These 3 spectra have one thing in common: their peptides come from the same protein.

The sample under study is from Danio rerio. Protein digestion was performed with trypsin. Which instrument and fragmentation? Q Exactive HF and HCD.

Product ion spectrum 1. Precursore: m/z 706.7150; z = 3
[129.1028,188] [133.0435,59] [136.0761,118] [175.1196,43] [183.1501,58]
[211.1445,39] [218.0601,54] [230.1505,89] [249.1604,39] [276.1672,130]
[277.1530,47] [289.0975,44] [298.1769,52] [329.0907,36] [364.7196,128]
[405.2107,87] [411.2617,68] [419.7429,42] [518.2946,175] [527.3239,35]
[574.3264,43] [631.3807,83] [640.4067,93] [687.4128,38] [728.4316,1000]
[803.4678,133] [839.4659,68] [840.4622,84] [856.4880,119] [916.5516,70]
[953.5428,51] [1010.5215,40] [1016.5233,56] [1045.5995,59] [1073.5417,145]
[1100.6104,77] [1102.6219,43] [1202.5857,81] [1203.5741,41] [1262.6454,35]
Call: TKPTVIYLEGC(cam)QPILETR [high]
Assigned peaks:
m/z 728.43: y6
m/z 518.29: y4
m/z 1073.54: y9
m/z 803.47: b7
m/z 276.17: y2
m/z 364.72: y6++
m/z 856.49: y7
m/z 136.08: Imm-Y
m/z 640.41: b6
m/z 230.15: b2
m/z 405.21: y3
m/z 631.38: y5
m/z 1202.59: y10
m/z 916.55: b8
m/z 839.47: y7-NH3
m/z 411.26: PTVI internal
m/z 1045.60: b9
m/z 133.04: Imm-C(cam)
m/z 183.15: PI-CO internal
m/z 1016.52: y8
m/z 218.06: GC(cam) internal
m/z 298.18: PTV internal
m/z 277.15: IY internal
m/z 289.10: C(cam)Q internal
m/z 175.12: y1
m/z 1102.62: b10
m/z 574.33: PTVIY internal
m/z 419.74: y7-H2O++
m/z 211.14: PI internal
m/z 249.16: IY-CO internal
m/z 687.41: PTVIYL internal
m/z 1262.65: b11
m/z 527.32: b5

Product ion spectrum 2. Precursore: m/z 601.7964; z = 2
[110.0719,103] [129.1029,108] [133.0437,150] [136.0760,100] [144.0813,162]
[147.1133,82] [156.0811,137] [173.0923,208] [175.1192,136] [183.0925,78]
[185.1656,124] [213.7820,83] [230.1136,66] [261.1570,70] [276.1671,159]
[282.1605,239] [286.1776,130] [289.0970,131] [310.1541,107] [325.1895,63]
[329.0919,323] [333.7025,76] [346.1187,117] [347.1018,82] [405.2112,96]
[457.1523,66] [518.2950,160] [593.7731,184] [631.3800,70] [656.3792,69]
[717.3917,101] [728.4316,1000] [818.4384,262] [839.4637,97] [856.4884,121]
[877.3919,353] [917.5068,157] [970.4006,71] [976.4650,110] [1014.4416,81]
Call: EGC(cam)QPILETR [high]
Assigned peaks:
m/z 728.43: y6
m/z 329.09: b3-H2O
m/z 518.30: y4
m/z 276.17: y2
m/z 133.04: Imm-C(cam)
m/z 175.12: y1
m/z 856.49: y7
m/z 346.12: GC(cam)Q internal
m/z 839.46: y7-NH3
m/z 405.21: y3
m/z 347.10: b3
m/z 631.38: y5
m/z 457.15: b4-H2O

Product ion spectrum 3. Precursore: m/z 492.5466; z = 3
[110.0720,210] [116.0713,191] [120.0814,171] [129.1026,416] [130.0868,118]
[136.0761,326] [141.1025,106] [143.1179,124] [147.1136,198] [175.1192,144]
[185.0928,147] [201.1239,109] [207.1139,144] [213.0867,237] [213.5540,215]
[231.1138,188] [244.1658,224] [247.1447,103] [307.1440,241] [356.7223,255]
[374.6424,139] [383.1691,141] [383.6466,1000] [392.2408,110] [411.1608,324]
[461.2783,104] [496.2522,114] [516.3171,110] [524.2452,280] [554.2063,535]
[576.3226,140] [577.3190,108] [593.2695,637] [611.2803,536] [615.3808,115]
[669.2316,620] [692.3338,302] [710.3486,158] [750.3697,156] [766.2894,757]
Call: SADHISVPDSC(cam)C(cam)K [high]
Assigned peaks:
m/z 383.65: y6++
m/z 766.29: y6
m/z 593.27: b6-H2O
m/z 669.23: y5
m/z 611.28: b6
m/z 554.21: y4
m/z 129.10: y1-H2O
m/z 411.16: b4
m/z 692.33: b7-H2O
m/z 524.25: b5
m/z 307.14: y2
m/z 213.09: PD internal
m/z 110.07: Imm-H
m/z 147.11: y1
m/z 710.35: b7
m/z 185.09: PD-CO internal
m/z 383.17: a4
m/z 374.64: y6-H2O++
m/z 130.09: y1-NH3
m/z 496.25: a5
m/z 201.12: IS internal

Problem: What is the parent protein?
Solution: Tetraspanin (cd63, Q6P2T9).

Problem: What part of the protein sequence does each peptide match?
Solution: SADHISVPDSCCK (156-168), TKPTVIYLEGCQPILETR (180-197), EGCQPILETR (188-197).

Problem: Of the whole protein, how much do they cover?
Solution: Sequence coverage: 31/237 residues, 13%.